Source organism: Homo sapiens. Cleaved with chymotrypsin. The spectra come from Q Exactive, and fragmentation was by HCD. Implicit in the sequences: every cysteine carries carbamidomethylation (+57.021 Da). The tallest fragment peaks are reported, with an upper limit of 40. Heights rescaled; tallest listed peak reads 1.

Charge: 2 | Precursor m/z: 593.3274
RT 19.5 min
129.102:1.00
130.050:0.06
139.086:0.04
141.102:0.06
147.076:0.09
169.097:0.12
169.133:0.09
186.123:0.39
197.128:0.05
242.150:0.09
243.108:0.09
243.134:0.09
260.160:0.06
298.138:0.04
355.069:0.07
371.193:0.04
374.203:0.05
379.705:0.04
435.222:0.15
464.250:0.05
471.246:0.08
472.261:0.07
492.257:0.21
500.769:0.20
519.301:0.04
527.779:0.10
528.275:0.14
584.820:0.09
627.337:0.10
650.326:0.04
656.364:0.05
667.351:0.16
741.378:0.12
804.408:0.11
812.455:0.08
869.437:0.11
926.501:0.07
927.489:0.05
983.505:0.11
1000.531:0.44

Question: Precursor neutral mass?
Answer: It comes to 1184.640 Da, via (m/z − 1.00728) × 2.

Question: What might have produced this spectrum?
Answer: GKPVHHGVNQL - almost certain

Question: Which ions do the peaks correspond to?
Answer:
1000.531  y9
186.123  b2
492.257  y9-NH3^2+
500.769  y9^2+
667.351  y6
169.097  b2-NH3
983.505  y9-NH3
804.408  y7
627.337  int. PVHHGV
527.779  b10^2+
584.820  parent-NH3^2+
169.133  int. PV-CO
243.108  int. NQ
242.150  y2-H2O
243.134  y2-NH3
471.246  int. PVHH
812.455  b8
926.501  b9
260.160  y2
197.128  int. PV
656.364  b6
374.203  y3
519.301  b5
650.326  y6-NH3

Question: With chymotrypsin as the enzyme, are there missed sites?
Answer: No site was missed.

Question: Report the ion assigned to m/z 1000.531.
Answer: The identity of the m/z 1000.531 peak is y9: the last 9 residues (PVHHGVNQL), charge 1+.

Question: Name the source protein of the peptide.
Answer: Large ribosomal subunit protein eL15 (RPL15, P61313), residues 82 to 92.